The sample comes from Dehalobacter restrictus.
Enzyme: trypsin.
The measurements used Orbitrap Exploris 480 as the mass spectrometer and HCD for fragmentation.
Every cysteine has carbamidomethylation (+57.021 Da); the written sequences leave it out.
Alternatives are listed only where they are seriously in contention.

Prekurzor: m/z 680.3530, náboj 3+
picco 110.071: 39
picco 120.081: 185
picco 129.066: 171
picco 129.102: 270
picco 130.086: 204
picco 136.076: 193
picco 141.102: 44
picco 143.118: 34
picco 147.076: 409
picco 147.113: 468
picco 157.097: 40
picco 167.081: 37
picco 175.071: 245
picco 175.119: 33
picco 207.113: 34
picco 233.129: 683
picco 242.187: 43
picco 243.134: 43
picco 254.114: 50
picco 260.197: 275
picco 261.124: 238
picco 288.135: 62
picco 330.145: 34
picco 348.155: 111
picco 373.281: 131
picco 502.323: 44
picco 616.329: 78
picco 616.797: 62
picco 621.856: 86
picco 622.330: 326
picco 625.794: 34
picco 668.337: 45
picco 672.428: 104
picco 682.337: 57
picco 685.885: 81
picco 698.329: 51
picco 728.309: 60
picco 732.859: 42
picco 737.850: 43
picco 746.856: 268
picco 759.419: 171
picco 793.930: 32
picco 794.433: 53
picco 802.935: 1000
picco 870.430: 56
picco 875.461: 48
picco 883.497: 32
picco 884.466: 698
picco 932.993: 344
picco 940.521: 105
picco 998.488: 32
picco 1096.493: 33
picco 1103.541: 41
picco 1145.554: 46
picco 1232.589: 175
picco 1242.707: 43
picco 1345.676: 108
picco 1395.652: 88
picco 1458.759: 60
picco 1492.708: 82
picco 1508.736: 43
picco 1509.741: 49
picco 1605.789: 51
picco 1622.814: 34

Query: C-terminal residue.
Residue: lysine (K).

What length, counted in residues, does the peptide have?
A total of 18 residues.

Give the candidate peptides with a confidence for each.
SSPYSFQGLREDGLELLK - very high, 99%

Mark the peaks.
802.935  y(14)(2+)
884.466  y(15)(2+)
233.129  int PY-28
147.113  y(1)
147.076  a(2)
932.993  y(16)(2+)
622.330  y(16)(3+)
260.197  y(2)
129.102  y(1)-18
175.071  b(2)
261.124  int PY
130.086  y(1)-17
136.076  imm. Y
120.081  imm. F
759.419  y(13)(2+)
373.281  y(3)
348.155  int SPY
672.428  y(6)
621.856  y(11)(2+)
685.885  y(12)(2+)
794.433  y(14)-18(2+) iso1
254.114  b(3)-18
875.461  y(15)-18(2+)
502.323  y(4)
1242.707  y(11)
242.187  y(2)-18
243.134  int LE
330.145  int SPY-18
793.930  y(14)-18(2+)